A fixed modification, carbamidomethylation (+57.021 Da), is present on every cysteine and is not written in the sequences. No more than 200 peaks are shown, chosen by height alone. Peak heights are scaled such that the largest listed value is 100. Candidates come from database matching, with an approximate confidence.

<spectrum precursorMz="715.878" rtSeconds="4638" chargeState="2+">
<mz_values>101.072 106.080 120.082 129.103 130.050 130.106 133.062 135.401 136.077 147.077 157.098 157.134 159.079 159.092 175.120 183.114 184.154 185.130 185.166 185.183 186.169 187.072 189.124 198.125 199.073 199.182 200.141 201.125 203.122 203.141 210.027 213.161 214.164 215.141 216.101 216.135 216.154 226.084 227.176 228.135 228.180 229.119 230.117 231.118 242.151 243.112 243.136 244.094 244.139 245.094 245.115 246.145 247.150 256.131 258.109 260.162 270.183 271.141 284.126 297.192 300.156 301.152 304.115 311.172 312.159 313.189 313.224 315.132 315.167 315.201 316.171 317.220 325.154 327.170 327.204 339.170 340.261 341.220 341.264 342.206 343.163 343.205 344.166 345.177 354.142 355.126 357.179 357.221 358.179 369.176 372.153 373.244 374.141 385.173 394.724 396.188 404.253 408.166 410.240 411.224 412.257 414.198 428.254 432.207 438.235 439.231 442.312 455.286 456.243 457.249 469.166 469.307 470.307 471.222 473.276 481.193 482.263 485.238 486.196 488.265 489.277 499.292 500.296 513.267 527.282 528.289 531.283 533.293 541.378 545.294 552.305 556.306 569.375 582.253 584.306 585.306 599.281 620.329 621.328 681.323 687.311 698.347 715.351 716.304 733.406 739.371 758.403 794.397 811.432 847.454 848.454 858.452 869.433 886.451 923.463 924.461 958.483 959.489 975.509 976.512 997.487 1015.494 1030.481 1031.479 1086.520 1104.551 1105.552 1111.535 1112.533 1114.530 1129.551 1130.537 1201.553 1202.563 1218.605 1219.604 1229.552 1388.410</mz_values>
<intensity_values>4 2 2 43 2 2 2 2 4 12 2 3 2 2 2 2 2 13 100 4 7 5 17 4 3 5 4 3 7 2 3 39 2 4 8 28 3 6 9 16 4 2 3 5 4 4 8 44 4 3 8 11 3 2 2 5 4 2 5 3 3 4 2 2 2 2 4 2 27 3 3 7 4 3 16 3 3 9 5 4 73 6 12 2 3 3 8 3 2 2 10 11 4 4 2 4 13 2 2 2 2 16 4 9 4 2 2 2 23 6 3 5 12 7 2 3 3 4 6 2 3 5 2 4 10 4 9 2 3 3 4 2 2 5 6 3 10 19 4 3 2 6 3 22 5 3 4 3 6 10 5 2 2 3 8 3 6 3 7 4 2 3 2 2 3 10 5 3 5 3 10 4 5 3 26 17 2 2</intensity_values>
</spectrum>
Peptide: VINEQNISESKVA 0.99
Modified residues: none | Calculated monoisotopic mass: 1429.7413 Da | Intensity explained: 40% | Bonds covered: 10 of 12 | Protein's organism: Marchantia polymorpha | Precursor neutral mass: 1429.741 Da | Order taken from the database: V1-I2, V12-A13
Interpreted peaks:
101.072: immonium Q
185.166: a2
186.169: a2 13C
189.124: y2
213.161: b2
214.164: b2 13C
297.192: int SKV-18
304.115: int SES
315.167: int NIS
315.201: int SKV
316.171: int NIS 13C
317.220: y3
327.170: int ESK-18
327.204: b3
339.170: int INE-18
345.177: int ESK
354.142: int NEQ-18
357.179: int INE
358.179: int INE 13C
372.153: int NEQ
404.253: y4
428.254: a4
432.207: int SESK
438.235: b4-18
456.243: b4
457.249: b4 13C
485.238: int INEQ
486.196: int NEQN
488.265: y9(2+)
533.293: y5
556.306: a5
584.306: b5
585.306: b5 13C
620.329: y6
621.328: y6 13C
681.323: b6-17
698.347: b6
733.406: y7
794.397: b7-17
811.432: b7
847.454: y8
848.454: y8 13C
958.483: y9-17
959.489: y9-17 13C
975.509: y9
976.512: y9 13C
1104.551: y10
1105.552: y10 13C
1114.530: b10
1218.605: y11
1219.604: y11 13C

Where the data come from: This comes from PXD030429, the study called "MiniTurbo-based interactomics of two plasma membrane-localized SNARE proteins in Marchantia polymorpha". Biological source: Marchantia polymorpha. The digestion used trypsin. Spectra were recorded on Q Exactive using HCD fragmentation.